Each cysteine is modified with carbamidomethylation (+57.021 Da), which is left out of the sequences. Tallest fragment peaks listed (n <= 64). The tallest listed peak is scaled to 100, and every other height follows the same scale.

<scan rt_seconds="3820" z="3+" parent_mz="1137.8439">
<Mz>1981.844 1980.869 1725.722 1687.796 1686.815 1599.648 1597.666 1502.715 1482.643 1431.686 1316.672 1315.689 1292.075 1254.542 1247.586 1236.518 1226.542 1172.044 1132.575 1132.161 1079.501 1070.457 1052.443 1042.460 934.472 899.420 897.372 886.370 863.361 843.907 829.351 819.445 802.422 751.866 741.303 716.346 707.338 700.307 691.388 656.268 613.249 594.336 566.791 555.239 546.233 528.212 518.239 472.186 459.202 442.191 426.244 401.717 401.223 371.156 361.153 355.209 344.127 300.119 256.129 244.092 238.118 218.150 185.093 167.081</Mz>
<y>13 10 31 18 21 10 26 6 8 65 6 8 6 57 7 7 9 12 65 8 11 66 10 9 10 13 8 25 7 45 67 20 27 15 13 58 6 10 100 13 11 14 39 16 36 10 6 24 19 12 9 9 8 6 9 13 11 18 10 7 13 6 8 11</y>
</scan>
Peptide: [Acetyl]-MERSPGEGPSPSPMDQPSAPSDPTDQPPAAHAK
Assignment confidence: very strong
Formula: C142H219N41O53S2; Calculated monoisotopic mass: 3410.5143 Da; Mass error: -1.3 ppm; Taxon: Homo sapiens
Interpreted peaks: y2+ 218.150 | y3+ 355.209 | y4+ 426.244 | y6+ 594.336 | y7+ 691.388 | y8+ 819.445 | y9+ 934.472 | y11+ 1132.575 | y11++ 566.791 | y14+ 1431.686 | y14++ 716.346 | y15+ 1502.715 | y15++ 751.866 | y17+ 1686.815 | y17++ 843.907 | y21++ 1079.501 | b3+ 459.202 | b4+ 546.233 | b6+ 700.307 | b7+ 829.351 | b8+ 886.370 | b10+ 1070.457 | b12+ 1254.542 | b14+ 1482.643 | b15+ 1597.666 | b16+ 1725.722 | b16++ 863.361 | y8-NH3+ 802.422 | y8-NH3++ 401.717 | y14-H2O++ 707.338 | y18-NH3++ 899.420 | b10-H2O+ 1052.443 | b12-H2O+ 1236.518 | a4+ 518.239 | a10+ 1042.460 | a12+ 1226.542 | precursor-NH3+++ 1132.161 | internal SP-H2O 167.081 | internal SP 185.093 | internal PSA-H2O 238.118 | internal DQ 244.092 | internal PSA 256.129 | internal PSD 300.119 | internal PMD 344.127 | internal SPGE 371.156 | internal PTDQ 442.191 | internal PMDQ 472.186 | internal PSPMD 528.212 | internal PSAPSD 555.239 | internal PSDPTD 613.249 | internal PSPMDQ 656.268

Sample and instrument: Source species: Homo sapiens. Experimental condition: method: Q Exactive, LC-MS/MS. Proteins were subjected to digestion with trypsin. Fragmentation type: HCD.